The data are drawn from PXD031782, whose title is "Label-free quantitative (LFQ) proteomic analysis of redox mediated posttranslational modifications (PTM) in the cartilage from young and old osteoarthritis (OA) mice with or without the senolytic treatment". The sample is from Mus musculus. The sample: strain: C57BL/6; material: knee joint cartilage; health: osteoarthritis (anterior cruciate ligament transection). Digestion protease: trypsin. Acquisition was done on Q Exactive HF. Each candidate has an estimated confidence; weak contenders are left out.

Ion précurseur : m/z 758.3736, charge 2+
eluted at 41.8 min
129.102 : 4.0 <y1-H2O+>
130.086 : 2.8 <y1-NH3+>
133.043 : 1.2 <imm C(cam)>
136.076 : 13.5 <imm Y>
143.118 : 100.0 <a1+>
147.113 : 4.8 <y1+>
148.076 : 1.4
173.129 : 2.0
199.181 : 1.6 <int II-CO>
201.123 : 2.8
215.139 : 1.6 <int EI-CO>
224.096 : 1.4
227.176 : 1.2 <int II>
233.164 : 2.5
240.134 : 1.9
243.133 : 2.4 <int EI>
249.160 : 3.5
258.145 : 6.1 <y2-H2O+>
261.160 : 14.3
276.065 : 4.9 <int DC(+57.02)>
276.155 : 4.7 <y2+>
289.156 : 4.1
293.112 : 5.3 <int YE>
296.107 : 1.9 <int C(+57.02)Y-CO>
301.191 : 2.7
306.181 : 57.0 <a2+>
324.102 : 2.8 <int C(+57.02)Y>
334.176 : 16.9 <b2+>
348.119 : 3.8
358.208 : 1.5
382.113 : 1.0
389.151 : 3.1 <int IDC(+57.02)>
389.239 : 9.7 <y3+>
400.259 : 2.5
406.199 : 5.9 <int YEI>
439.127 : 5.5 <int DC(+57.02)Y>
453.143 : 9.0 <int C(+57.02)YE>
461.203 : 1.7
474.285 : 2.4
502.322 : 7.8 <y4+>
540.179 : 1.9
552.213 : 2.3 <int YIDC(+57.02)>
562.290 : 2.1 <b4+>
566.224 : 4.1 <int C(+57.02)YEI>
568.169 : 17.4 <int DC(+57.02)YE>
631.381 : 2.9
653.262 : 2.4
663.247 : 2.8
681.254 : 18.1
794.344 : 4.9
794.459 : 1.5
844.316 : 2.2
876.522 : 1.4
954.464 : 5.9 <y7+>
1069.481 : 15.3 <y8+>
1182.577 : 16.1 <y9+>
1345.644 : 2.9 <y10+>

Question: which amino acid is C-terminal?
Lysine [K].

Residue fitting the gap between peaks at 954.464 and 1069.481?
Delta = 115.017; match: aspartate (D) (residue mass 115.027).

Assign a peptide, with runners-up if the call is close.
- (+57.02)-IYIDC(+57.02)YEIIEK - 85%

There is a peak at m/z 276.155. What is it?
The peak at m/z 276.155 is y2+: the last 2 residues (EK), charge 1+.